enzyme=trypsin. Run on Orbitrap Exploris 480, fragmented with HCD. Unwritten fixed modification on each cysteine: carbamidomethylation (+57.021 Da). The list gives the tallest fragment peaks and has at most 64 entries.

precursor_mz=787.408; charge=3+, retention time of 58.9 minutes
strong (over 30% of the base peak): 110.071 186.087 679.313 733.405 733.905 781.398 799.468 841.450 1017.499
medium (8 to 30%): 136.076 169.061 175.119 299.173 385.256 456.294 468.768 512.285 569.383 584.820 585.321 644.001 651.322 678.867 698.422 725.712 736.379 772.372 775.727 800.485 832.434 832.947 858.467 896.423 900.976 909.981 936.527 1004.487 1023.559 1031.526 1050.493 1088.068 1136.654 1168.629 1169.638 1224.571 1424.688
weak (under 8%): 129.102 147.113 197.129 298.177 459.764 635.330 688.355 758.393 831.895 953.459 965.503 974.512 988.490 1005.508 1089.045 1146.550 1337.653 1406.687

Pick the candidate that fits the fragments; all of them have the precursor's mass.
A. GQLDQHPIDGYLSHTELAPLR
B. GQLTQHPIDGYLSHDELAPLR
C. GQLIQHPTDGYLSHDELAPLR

(A)

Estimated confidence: high, 99%
Peak annotations: 110.071 is imm(H) | 136.076 is imm(Y) | 169.061 is b(2)-NH3+ | 175.119 is y(1)+ | 186.087 is b(2)+ | 299.173 is b(3)+ | 385.256 is y(3)+ | 456.294 is y(4)+ | 459.764 is y(8)-H2O++ | 468.768 is y(8)++ | 512.285 is y(9)++ | 569.383 is y(5)+ | 651.322 is a(6)+ | 678.867 is y(12)++ | 679.313 is b(6)+ | 698.422 is y(6)+ | 725.712 is y(19)+++ | 736.379 is y(13)++ | 772.372 is b(14)-H2O++ | 781.398 is parent-H2O+++ | 799.468 is y(7)+ | 831.895 is b(15)++ | 832.947 is y(15)-NH3++ | 841.450 is y(15)++ | 896.423 is b(16)++ | 900.976 is y(16)-H2O++ | 909.981 is y(16)++ | 936.527 is y(8)+ | 965.503 is y(17)-NH3++ | 988.490 is b(18)++ | 1004.487 is b(9)+ | 1023.559 is y(9)+ | 1031.526 is y(18)++ | 1088.068 is y(19)++ | 1136.654 is y(10)+ | 1224.571 is b(11)+ | 1337.653 is b(12)+ | 1406.687 is b(13)-H2O+ | 1424.688 is b(13)+